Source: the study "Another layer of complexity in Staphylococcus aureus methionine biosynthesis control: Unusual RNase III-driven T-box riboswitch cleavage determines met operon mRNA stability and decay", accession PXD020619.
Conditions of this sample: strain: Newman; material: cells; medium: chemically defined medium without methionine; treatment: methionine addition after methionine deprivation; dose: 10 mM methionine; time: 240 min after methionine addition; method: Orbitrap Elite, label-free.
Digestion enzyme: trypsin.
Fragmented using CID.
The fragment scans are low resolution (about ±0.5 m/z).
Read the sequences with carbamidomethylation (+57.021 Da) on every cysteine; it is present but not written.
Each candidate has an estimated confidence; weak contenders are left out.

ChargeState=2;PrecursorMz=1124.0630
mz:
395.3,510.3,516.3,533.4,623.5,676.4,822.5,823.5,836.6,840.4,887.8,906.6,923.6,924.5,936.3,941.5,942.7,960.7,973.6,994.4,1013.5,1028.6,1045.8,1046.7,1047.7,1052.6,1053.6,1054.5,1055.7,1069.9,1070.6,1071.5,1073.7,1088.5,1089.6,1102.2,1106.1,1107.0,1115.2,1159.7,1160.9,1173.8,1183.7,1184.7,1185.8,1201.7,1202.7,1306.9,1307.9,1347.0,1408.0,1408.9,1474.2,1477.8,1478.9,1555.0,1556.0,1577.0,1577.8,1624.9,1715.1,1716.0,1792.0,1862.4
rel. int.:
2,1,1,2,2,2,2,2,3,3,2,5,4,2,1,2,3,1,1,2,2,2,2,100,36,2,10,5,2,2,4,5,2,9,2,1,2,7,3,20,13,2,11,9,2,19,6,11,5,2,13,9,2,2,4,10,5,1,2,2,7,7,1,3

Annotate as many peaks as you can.
395.3 (y3), 623.5 (y5), 836.6 (y7), 1046.7 (y9), 1159.7 (y10), 1306.9 (y11), 1408.0 (y12), 1555.0 (y13), 1715.1 (y14), 533.4 (b5), 840.4 (b7), 941.5 (b8), 1088.5 (b9), 1201.7 (b10), 1624.9 (b14), 923.6 (b8-H2O), 1070.6 (b9-H2O), 1071.5 (b9-NH3), 1183.7 (b10-H2O), 1115.2 (p-H2O 2+), 1047.7 (y9 M+1), 1089.6 (b9 M+1), 1160.9 (y10 M+1), 1202.7 (b10 M+1), 1307.9 (y11 M+1), 1408.9 (y12 M+1), 1556.0 (y13 M+1), 1716.0 (y14 M+1)

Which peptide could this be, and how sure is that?
QADAFCFTFIPLNVIDTFK
Assignment confidence: 99%

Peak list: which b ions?
b5, b7, b8, b9, b10 and b14.

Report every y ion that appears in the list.
y3, y5, y7, y9, y10, y11, y12, y13 and y14.